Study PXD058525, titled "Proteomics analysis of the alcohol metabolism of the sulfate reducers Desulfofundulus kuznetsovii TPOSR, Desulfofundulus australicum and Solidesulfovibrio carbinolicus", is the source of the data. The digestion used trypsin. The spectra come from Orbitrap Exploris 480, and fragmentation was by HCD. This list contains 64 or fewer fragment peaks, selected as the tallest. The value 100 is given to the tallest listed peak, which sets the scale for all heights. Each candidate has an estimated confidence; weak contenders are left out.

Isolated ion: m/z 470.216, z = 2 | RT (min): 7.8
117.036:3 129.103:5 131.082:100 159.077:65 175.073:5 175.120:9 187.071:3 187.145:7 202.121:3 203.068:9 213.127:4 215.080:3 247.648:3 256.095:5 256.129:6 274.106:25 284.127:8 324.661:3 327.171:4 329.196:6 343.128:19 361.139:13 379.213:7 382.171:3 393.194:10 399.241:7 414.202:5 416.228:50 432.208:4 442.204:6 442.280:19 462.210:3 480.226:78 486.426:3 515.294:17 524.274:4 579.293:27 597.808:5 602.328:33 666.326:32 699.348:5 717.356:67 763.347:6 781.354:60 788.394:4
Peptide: SADSVSAM[Oxidation]R
Reliability: firm, 99%
Intensity explained: 85% | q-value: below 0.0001 | Source protein: Small ribosomal subunit protein uS5 (rpsE, A0A4P6HNS7) | Protein positions: 147-155 | Measured neutral mass: 938.417 Da | Residues the ladder does not order: S1-A2, A7-M8
Ion assignments: a2 at 131.08, y4 at 480.23, y7-64 at 717.36, b2 at 159.08, y7 at 781.35, y4-64 at 416.23, y6-64 at 602.33, y6 at 666.33, y5 at 579.29, b3 at 274.11, b4-18 at 343.13, y5-64 at 515.29, b4 at 361.14, y3 at 393.19, y1 at 175.12, int(DS) at 203.07, y3-64 at 329.20, y7-18 at 763.35, int(DS-28) at 175.07, b3-18 at 256.10, y8-64 at 788.39, y7-18^2+ at 382.17, y4-18 at 462.21, int(AD) at 187.07, y6-18^2+ at 324.66